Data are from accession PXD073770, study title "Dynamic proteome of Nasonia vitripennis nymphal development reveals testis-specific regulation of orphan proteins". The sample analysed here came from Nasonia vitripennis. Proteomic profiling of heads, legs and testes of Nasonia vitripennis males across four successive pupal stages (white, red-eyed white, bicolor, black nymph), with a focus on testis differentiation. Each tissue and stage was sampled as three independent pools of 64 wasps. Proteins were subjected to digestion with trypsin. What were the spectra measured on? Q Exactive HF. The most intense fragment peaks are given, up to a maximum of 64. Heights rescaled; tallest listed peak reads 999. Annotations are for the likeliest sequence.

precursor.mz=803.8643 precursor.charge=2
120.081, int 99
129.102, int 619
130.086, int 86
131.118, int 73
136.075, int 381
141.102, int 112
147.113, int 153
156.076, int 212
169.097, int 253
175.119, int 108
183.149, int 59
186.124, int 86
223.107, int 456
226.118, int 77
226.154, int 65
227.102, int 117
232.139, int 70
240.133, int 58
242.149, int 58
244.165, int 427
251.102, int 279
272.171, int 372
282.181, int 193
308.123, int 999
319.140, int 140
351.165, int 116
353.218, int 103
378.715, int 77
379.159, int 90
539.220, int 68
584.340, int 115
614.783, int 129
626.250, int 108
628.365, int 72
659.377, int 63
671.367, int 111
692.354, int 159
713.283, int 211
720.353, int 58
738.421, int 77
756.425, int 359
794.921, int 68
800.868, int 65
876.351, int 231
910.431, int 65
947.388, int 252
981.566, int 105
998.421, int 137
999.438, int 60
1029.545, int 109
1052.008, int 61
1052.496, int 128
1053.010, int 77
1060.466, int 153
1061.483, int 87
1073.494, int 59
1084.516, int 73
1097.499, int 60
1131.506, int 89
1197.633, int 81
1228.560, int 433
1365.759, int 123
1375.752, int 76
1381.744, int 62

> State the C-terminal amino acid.
The residue is histidine (H).

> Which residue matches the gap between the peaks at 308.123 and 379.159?
For a gap of 71.036, the match is alanine (A), with residue mass 71.037.

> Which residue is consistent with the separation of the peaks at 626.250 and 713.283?
Taking the difference yields 87.033, in agreement with serine (S), residue mass 87.032.

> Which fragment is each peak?
156.076 is y1 | 319.140 is y2 | 539.220 is y4 | 626.250 is y5 | 713.283 is y6 | 876.351 is y7 | 947.388 is y8 | 1060.466 is y9 | 1131.506 is y10 | 1228.560 is y11 | 614.783 is y11^2 | 251.102 is b2 | 308.123 is b3 | 379.159 is b4 | 223.107 is a2 | 351.165 is a4 | 141.102 is internal AP-28 | 169.097 is internal AP | 226.118 is internal GAP | 240.133 is internal APA | 282.181 is internal PAL | 353.218 is internal APAL | 136.075 is Y immonium

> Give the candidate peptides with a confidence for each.
SYGAPALAYSSGYYH
Estimated probability: 0.99

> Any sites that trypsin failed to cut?
None present.

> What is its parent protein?
Uncharacterized protein (A0A7M6W8E5), residues 198 to 212.

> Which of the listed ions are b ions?
b2, b3 and b4.

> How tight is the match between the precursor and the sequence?
A theoretical m/z of 803.8623 puts the error at +2.5 ppm.